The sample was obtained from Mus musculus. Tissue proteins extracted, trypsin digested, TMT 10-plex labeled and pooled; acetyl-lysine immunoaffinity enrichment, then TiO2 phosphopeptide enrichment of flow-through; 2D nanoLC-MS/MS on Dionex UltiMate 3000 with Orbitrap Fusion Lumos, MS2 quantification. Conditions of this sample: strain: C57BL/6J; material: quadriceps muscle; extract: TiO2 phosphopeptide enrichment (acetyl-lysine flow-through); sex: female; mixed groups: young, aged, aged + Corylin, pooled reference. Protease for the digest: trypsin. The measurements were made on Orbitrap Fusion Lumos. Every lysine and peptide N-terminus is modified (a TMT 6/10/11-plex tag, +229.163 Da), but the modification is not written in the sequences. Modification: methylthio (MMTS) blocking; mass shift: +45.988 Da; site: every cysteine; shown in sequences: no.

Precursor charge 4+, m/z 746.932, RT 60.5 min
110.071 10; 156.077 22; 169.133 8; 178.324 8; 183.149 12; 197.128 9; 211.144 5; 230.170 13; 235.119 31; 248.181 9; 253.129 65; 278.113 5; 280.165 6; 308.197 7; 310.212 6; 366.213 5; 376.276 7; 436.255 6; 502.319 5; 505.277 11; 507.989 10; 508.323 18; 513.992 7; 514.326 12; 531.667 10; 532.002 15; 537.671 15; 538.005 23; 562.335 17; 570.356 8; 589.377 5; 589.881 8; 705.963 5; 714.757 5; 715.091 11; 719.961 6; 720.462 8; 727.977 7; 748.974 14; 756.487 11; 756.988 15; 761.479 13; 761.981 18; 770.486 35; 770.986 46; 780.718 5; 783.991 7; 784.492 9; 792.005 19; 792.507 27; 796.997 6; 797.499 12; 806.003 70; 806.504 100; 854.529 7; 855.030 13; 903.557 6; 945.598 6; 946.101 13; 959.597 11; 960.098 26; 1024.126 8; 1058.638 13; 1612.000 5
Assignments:
156.08: y1 +H
253.13: y2 +P
366.21: y3 +I
562.34: y5 +PV
719.96: b9++
770.49: b10++ +T
513.99: b10+++
806.00: b11++ +A
537.67: b11+++
854.53: b12++ +P
959.60: b14++ +PI
235.12: y2-H2O
761.48: b10-H2O++
797.00: b11-H2O++
308.20: internal PIP
310.21: internal LPV
436.26: internal PPIQ
110.07: Imm-H
230.17: cleaved tag
514.33: b10+++ isotope
538.01: b11+++ isotope
720.46: b9++ isotope
761.98: b10-H2O++ isotope
770.99: b10++ isotope
797.50: b11-H2O++ isotope
806.50: b11++ isotope
855.03: b12++ isotope
Peptide call: SKRPIPISTTAPPIQS(ph)PLPVIPH
How sure: highly likely
Other contenders: none found
Modifications: phosphorylation on S16 | Formula: C129[13C]8H229N32[15N]2O37P | Monoisotopic mass: 2983.7030 Da | Backbone bonds with an ion: 9 of 22 | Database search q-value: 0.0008 | Protein match: LIM domain-binding protein 3 (Ldb3, Q9JKS4) | Specificity: one end was not made by the enzyme